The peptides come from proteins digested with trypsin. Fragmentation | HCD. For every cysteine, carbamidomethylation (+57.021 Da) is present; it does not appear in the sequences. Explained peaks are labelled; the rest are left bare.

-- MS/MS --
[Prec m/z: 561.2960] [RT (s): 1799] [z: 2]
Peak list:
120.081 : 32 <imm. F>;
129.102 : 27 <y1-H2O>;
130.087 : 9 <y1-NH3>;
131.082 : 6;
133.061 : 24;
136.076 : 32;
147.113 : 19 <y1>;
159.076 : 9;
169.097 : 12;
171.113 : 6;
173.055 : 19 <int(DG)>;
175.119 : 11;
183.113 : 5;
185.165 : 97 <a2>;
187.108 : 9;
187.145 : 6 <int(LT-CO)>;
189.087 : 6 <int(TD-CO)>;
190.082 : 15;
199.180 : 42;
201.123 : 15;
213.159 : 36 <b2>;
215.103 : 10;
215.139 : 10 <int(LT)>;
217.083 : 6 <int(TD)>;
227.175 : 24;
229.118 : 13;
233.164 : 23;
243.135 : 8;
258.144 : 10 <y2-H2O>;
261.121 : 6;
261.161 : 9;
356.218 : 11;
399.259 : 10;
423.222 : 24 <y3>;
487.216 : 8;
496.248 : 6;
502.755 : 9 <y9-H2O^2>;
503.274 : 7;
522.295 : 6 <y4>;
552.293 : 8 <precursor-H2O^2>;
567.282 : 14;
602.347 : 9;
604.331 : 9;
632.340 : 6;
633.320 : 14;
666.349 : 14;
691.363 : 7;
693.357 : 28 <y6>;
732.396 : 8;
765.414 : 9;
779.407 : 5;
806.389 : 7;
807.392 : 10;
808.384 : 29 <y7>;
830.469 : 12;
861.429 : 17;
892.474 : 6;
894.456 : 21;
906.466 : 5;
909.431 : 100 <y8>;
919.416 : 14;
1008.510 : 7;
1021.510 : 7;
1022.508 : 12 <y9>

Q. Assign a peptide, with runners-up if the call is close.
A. VLTDGNVFEK
How sure: 0.99

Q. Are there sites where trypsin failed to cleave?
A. No missed cleavages.

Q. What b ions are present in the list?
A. b2.